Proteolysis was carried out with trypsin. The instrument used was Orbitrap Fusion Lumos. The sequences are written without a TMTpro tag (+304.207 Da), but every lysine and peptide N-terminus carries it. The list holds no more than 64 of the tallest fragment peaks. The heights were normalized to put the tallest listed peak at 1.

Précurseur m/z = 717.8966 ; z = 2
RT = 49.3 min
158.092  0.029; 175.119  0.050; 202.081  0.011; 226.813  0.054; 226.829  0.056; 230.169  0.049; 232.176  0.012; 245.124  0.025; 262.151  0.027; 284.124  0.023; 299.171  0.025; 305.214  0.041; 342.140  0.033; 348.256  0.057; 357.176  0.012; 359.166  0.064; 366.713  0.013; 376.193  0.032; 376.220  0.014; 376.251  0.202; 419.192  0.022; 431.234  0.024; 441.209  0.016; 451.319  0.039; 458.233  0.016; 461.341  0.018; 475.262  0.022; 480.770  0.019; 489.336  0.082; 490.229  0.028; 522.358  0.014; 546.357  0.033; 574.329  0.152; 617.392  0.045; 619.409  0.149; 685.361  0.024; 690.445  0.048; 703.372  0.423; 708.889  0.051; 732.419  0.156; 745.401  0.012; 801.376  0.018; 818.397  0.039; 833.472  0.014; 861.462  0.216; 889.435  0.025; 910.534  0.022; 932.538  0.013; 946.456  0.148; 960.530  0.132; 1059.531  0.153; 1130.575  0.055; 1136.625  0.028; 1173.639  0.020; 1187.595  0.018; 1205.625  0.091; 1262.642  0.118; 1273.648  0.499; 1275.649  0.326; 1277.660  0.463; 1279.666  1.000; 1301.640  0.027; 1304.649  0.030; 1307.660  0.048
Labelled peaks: 158.09 y(1)-NH3, 175.12 y(1), 245.12 y(2)-NH3, 262.15 y(2), 305.21 tag ion, 348.26 a(1), 357.18 internal-LGAD, 359.17 y(3)-NH3, 376.19 y(3), 376.25 b(1), 458.23 y(4)-NH3, 461.34 a(2), 475.26 y(4), 489.34 b(2), 546.36 b(3), 574.33 y(5), 617.39 b(4), 685.36 y(6)-H2O, 703.37 y(6), 708.89 p-H2O²⁺, 732.42 b(5), 801.38 y(7)-NH3, 818.40 y(7), 833.47 a(6), 861.46 b(6), 889.44 y(8), 932.54 a(7), 946.46 y(9), 960.53 b(7), 1059.53 y(10), 1173.64 b(9)
Proposed sequence: ALGADEVVNSR, 99%
Mods: only the fixed ones | Chemical formula: C54[13C]7H104N16[15N]2O21 | Theoretical neutral mass: 1433.7799 Da | Share of listed intensity explained: 41% | Cleavages seen: 10 of 10 | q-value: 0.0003 | Measured neutral mass: 1433.779 Da | Residues whose order the peaks leave open: none